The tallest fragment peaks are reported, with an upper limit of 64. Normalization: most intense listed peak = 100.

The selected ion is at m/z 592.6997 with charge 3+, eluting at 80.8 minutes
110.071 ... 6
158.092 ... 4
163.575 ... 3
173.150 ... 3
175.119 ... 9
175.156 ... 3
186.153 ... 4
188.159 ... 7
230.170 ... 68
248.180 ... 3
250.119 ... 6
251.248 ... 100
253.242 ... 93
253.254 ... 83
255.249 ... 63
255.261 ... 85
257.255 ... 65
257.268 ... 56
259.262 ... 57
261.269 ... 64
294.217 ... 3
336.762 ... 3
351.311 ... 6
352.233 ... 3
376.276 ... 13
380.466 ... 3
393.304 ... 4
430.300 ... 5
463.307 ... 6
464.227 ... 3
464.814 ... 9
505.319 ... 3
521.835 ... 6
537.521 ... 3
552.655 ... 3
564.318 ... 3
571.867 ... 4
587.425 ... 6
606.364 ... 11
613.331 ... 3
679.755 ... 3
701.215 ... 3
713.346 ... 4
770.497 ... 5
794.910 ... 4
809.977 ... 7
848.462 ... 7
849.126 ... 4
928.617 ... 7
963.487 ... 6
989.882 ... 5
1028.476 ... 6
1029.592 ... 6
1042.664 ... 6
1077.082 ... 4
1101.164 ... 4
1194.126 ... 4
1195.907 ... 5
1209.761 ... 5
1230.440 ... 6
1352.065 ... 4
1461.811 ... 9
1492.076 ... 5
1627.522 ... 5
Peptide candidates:
1. [TMT6plex]-K[TMT6plex]LLDNQTEK[TMT6plex] 90%
PTMs: a TMT 6/10/11-plex tag on the N-terminus, a TMT 6/10/11-plex tag on K1 and a TMT 6/10/11-plex tag on K9
Formula: C70[13C]12H141N16[15N]3O23
Calculated monoisotopic mass: 1775.0761 Da
Precursor mass error: +0.6 ppm
Bonds covered: 7 of 8
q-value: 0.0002
Peak labels: 230.170 (whole tag), 376.276 (y1), 606.364 (y3), 464.814 (b4++), 848.462 (y5), 928.617 (b4), 587.425 (b1), 963.487 (y6), 521.835 (b5++), 1042.664 (b5), 505.319 (y2), 294.217 (b1++)

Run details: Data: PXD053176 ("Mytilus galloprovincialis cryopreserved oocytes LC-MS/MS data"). Organism: Mytilus galloprovincialis. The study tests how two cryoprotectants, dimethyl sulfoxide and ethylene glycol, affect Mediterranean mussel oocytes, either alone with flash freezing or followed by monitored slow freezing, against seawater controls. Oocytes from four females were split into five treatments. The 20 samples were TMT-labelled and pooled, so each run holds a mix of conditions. Experimental condition: material: oocytes; multiplexed conditions: seawater control, DMSO 1.5 M, ethylene glycol 1.5 M, each cryoprotectant with flash freezing or monitored slow freezing; fraction: 6. Protease: trypsin. Note that the instrument was LTQ Orbitrap Elite.